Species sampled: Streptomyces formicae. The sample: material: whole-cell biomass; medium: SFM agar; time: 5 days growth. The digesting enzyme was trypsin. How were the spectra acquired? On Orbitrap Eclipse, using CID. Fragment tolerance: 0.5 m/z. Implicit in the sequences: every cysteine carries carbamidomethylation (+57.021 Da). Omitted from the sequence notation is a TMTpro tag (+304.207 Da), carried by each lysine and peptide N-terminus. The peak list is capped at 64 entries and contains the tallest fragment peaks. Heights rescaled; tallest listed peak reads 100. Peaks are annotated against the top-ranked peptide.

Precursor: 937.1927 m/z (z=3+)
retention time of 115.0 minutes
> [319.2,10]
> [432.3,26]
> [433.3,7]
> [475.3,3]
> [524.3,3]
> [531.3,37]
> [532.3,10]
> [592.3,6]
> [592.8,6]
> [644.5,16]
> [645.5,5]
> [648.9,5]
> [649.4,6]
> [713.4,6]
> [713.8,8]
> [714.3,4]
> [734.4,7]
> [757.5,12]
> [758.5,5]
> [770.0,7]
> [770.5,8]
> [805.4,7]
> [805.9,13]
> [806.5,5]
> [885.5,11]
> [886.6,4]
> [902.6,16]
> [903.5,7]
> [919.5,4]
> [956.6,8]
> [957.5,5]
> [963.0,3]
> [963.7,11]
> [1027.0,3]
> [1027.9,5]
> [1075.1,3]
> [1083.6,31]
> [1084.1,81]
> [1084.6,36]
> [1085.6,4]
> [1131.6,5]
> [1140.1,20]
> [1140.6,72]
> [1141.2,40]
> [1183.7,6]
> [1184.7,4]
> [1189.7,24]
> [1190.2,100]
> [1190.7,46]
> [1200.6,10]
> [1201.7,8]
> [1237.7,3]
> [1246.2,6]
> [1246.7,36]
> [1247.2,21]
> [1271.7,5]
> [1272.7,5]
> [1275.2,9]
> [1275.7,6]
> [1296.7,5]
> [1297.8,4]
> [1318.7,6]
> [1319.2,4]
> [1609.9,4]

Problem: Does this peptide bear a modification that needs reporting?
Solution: No modifications to list.

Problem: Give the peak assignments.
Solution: 319.2 is y3; 432.3 is y4; 531.3 is y5; 644.5 is y6; 757.5 is y7; 885.5 is y8; 956.6 is y9; 1200.6 is y11; 1271.7 is y12; 475.3 is b2; 734.4 is b5; 902.6 is b7; 1183.7 is b10; 1296.7 is b11; 713.4 is b12^2; 770.0 is b13^2; 1609.9 is b14; 805.9 is b14^2; 963.0 is b17^2; 1027.0 is b18^2; 1084.1 is b19^2; 1140.6 is b20^2; 1189.7 is b21^2; 1246.7 is b22^2; 433.3 is y4 iso1; 532.3 is y5 iso1; 645.5 is y6 iso1; 758.5 is y7 iso1; 886.6 is y8 iso1; 903.5 is b7 iso1; 957.5 is y9 iso1; 1184.7 is b10 iso1; 1201.7 is y11 iso1; 1297.8 is b11 iso1

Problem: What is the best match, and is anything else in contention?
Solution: AVDGSPAPALIELADEAQLLVLGSR
Chance of being right: 99%
Lower-ranked matches: n/a

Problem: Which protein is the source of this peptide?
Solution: Universal stress protein family (KY5_0123c, A0A291Q0F1), residues 85 to 109.

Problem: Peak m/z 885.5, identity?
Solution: That peak, m/z 885.5, is y8: the last 8 residues (QLLVLGSR), charge 1+.

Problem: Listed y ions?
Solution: y3, y4, y5, y6, y7, y8, y9, y11 and y12.